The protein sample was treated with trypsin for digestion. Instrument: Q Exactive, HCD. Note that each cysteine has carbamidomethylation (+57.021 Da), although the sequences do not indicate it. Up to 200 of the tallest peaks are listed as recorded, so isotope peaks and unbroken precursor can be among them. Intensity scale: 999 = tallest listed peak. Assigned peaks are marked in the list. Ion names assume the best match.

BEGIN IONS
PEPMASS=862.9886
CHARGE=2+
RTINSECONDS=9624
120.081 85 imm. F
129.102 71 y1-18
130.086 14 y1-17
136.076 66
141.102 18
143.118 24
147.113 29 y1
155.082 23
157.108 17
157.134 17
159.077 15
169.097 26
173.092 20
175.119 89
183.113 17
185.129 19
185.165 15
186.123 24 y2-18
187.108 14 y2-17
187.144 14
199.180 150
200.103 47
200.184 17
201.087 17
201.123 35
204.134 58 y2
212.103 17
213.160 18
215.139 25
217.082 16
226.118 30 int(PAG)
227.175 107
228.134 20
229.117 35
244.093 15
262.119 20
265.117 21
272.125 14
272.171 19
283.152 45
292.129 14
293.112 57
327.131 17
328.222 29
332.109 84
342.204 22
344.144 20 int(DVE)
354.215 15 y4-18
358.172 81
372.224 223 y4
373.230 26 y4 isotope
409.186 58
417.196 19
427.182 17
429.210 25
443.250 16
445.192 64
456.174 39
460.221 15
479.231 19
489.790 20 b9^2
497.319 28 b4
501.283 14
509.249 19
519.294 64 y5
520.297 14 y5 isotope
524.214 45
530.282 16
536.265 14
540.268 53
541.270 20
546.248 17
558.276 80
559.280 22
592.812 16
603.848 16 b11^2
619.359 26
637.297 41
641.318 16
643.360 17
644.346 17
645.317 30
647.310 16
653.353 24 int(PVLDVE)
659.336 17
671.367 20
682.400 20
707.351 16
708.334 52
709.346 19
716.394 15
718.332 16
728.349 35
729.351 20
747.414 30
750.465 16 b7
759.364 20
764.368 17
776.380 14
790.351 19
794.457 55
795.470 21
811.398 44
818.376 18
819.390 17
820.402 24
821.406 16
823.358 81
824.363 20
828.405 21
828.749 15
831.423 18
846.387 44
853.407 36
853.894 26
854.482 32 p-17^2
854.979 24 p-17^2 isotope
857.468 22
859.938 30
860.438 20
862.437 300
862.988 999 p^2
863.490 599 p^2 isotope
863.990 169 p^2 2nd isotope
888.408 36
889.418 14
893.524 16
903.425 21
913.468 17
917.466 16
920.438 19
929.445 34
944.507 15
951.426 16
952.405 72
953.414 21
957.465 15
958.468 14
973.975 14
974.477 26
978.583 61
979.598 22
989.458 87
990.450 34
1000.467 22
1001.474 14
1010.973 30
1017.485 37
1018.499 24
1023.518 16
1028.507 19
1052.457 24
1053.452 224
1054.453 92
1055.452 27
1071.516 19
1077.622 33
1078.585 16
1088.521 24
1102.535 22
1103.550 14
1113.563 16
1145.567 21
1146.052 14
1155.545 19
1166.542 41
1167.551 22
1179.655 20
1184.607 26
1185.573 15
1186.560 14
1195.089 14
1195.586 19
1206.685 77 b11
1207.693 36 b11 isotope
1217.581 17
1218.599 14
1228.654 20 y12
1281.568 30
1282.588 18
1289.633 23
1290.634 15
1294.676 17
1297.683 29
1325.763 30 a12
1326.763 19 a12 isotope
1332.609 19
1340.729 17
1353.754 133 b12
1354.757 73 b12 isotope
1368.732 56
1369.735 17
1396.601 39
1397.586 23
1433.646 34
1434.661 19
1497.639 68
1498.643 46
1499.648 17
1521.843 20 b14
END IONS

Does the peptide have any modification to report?
No, none to report.

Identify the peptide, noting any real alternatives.
RQVIGPVLDVEFPAGK, probability 99%

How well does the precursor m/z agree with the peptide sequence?
Calculated m/z: 862.9883; error: +0.3 ppm.

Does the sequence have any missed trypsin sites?
1 (after R1).

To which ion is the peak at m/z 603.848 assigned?
The peak at m/z 603.848 is the ion b11^2, which here means the first 11 residues (RQVIGPVLDVE), charge 2+.